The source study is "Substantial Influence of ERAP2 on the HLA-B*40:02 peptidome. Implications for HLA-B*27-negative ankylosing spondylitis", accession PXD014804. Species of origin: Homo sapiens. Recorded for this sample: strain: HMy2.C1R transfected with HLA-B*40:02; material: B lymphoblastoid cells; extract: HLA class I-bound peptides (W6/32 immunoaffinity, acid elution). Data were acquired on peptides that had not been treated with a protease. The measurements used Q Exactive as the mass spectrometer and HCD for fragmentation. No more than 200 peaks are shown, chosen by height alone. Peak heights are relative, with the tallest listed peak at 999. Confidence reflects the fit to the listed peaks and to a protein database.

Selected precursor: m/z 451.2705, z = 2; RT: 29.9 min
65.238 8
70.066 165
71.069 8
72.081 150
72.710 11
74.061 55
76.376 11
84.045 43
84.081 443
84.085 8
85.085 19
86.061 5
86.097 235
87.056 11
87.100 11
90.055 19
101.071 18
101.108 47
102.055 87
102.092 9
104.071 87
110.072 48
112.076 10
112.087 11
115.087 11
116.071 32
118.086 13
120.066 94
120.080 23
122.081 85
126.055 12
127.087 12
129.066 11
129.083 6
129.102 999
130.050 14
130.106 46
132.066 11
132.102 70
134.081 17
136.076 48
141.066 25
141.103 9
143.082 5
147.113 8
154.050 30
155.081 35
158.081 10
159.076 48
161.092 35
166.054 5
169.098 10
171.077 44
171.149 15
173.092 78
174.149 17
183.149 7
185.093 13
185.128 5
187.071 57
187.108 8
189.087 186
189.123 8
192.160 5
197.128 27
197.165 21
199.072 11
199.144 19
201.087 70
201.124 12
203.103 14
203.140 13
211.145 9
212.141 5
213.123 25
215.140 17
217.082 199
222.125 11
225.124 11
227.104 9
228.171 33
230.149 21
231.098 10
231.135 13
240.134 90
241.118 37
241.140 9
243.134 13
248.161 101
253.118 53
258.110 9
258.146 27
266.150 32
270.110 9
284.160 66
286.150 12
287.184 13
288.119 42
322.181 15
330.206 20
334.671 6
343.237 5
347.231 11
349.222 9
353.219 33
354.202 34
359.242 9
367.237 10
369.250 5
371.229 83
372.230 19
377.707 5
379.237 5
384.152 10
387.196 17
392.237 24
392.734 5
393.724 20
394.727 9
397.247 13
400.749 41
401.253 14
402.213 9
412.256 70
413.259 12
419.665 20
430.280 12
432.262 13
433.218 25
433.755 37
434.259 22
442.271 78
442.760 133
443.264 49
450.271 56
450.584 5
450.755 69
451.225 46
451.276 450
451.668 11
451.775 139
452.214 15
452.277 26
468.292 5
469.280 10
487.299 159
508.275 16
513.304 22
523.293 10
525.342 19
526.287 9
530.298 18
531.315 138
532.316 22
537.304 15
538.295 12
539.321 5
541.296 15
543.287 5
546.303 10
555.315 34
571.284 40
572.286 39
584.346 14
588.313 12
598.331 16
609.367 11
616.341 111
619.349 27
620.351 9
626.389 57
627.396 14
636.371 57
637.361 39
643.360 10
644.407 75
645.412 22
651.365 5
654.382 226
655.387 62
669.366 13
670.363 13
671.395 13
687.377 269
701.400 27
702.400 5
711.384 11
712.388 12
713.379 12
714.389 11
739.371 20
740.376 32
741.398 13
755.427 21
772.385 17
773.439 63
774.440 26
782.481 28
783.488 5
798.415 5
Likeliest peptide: KELPSVKT (very strong)
PTMs: none
Elemental formula: C40H72N10O13
Monoisotopic mass: 900.5280 Da
Mass error: -1.8 ppm
Share of listed intensity explained: 37%
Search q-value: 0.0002
Source protein: A-kinase anchor protein 11 (AKAP11, Q9UKA4)
Position in protein: 259-266
Protein's organism: Homo sapiens
Order not fixed by the main ion series: P4-S5
Matched peaks: 70.066 -> immonium P, 71.069 -> immonium P isotope, 72.081 -> immonium V, 74.061 -> immonium T, 84.045 -> immonium E-18, 84.081 -> immonium K-17, 85.085 -> immonium K-17 isotope, 86.097 -> immonium L/I, 87.100 -> immonium L/I isotope, 101.108 -> a1, 102.055 -> y1-18, 120.066 -> y1, 230.149 -> a2, 231.135 -> y2-17, 240.134 -> b2-18, 241.118 -> b2-17, 241.140 -> b2-18 isotope, 248.161 -> y2, 258.146 -> b2, 266.150 -> int(PSV-18), 284.160 -> int(PSV), 330.206 -> y3-17, 343.237 -> a3, 347.231 -> y3, 353.219 -> b3-18, 354.202 -> b3-17, 371.229 -> b3, 372.230 -> b3 isotope, 397.247 -> int(LPSV), 412.256 -> int(PSVK), 413.259 -> int(PSVK) isotope, 442.271 -> prec-18^2+, 442.760 -> prec-17^2+, 443.264 -> prec-17^2+ isotope, 513.304 -> y5-18, 531.315 -> y5, 532.316 -> y5 isotope, 537.304 -> b5-18, 555.315 -> b5, 626.389 -> y6-18, 627.396 -> y6-18 isotope, 636.371 -> b6-18, 637.361 -> b6-17, 654.382 -> b6, 655.387 -> b6 isotope, 755.427 -> y7-18, 773.439 -> y7, 774.440 -> y7 isotope, 782.481 -> b7, 783.488 -> b7 isotope